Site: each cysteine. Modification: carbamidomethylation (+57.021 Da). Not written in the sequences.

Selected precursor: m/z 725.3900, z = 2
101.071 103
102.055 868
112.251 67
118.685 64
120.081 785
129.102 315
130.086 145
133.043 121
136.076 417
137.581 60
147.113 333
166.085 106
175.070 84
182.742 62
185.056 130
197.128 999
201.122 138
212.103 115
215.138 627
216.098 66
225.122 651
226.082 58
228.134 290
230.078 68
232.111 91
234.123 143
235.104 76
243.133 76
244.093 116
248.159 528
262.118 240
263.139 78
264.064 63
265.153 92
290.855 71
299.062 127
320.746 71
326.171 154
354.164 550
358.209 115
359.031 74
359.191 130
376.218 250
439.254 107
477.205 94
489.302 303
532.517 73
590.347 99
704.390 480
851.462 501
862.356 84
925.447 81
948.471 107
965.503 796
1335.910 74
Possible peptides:
* QLEINFNTLQTK isolated at M+1 [0.80]
* Q(deam)LEINFNTLQTK [0.10]
Deamidation and a 13C precursor both add about 1 Da.
Observed mass: 1448.765 Da (M+1 peak)
Ion assignments, taking the likeliest candidate:
  197.13 int(TL-18)
  102.06 imm E
  965.50 y8
  120.08 imm F
  225.12 b2-17
  215.14 int(TL)
  354.16 b3-17
  248.16 y2
  851.46 y7
  704.39 y6
  147.11 y1
  129.10 y1-18
  489.30 y4
  228.13 int(IN)
  376.22 y3
  262.12 int(NF)
  130.09 y1-17
  234.12 int(NF-28)
  359.19 y3-17
  358.21 y3-18
  948.47 y8-17
  101.07 a1
  590.35 y5
  477.21 int(NFNT)
  243.13 int(LE)
  216.10 int(NT)

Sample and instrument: The biological source of the sample is Homo sapiens. Experimental condition: clinical group: rheumatoid arthritis; material: CD14+ monocytes; treatment: tocilizumab; time: 4 months; method: LC-MS/MS Q Exactive. Fragmentation: HCD.